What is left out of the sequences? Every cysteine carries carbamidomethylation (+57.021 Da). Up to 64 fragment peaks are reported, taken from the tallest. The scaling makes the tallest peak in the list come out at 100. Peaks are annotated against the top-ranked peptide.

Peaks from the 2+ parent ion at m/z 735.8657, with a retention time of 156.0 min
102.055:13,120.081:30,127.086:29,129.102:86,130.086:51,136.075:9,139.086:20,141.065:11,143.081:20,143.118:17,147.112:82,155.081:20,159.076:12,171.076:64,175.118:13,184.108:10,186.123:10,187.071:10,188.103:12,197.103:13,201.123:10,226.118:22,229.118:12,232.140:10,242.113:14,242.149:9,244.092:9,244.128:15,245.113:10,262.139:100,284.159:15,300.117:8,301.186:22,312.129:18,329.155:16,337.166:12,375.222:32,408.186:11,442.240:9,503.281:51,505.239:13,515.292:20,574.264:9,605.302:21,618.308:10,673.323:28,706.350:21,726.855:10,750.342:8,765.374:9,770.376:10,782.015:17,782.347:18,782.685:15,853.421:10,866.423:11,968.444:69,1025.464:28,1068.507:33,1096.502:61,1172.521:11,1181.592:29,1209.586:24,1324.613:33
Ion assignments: 120.081 (imm. F); 129.102 (y1-18); 130.086 (y1-17); 136.075 (imm. Y); 147.112 (y1); 197.103 (b2-17); 201.123 (DI-28 internal); 229.118 (DI internal); 242.149 (GAL internal); 244.092 (DGA internal); 244.128 (y2-18); 245.113 (y2-17); 262.139 (y2); 312.129 (b3-17); 329.155 (b3); 375.222 (y3); 442.240 (b4); 503.281 (y5); 605.302 (b5); 618.308 (y6); 706.350 (b6); 726.855 (parent-18^2+); 765.374 (y7); 853.421 (b7); 866.423 (y8); 968.444 (b8); 1025.464 (b9); 1068.507 (a10); 1096.502 (b10); 1181.592 (a11); 1209.586 (b11); 1324.613 (b12)
Rank 1: GRDIYTFDGALN(deam)K - 99%
PTMs: deamidation on N12 | Formula: C65H99N17O22 | Precursor error: +1.2 ppm | Matched intensity: 64% | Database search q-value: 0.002 | Source protein: Leukocyte surface antigen CD47 (CD47, Q08722)

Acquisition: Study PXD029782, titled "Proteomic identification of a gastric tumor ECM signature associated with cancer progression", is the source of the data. Sample origin: Homo sapiens. Conditions of this sample: material: normal distant gastric mucosa ECM (decellularized); clinical group: gastric adenocarcinoma patient. The sample was digested using trypsin. MS instrument: Q Exactive | fragmentation: HCD.